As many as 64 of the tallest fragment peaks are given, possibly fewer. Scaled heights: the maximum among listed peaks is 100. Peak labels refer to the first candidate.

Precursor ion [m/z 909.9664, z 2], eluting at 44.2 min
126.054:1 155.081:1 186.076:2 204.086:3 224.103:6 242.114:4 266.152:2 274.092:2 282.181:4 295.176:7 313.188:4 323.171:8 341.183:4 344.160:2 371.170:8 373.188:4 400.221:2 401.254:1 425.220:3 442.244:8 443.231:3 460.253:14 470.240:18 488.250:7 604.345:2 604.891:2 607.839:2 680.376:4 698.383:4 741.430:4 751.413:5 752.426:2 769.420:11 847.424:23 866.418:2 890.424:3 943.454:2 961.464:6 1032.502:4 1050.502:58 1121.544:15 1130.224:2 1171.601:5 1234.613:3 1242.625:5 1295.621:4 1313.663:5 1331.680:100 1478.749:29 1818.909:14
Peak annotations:
mz,ion
866.418,y10
1050.502,y12
1121.544,y13
1234.613,y14
1331.680,y15
1478.749,y16
155.081,b2
242.114,b3
341.183,b4
488.250,b5
698.383,b7
769.420,b8
1032.502,y12-H2O
1313.663,y15-H2O
224.103,b3-H2O
323.171,b4-H2O
470.240,b5-H2O
680.376,b7-H2O
751.413,b8-H2O
313.188,a4
460.253,a5
741.430,a8
1818.909,precursor
282.181,int PLA
400.221,int PSSK
Peptide call: GPSVFPLAPSSKSTSGGTAA
Confidence: probable, 90%
Competing matches: n/a
Modifications: none
Elemental formula: C79H127N21O28
Theoretical neutral mass: 1817.9159 Da
Error: +1.3 ppm
Matched intensity: 76%
Backbone bonds with an ion: 8 of 19
Order not fixed by the main ion series: G1-P2, P9-S10, S11-A20

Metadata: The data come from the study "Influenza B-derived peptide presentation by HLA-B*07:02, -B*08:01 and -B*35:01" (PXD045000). This sample is of Homo sapiens origin. The sample: strain: C1R.B*07:02; material: B-lymphoblastoid cells; genotype: transfected with HLA-B*07:02; treatment: uninfected; extract: HLA class I peptides immunopurified with W6/32 antibody; fraction: pool 7. The peptides were not produced by a protease digestion step. Source instrument: Q Exactive.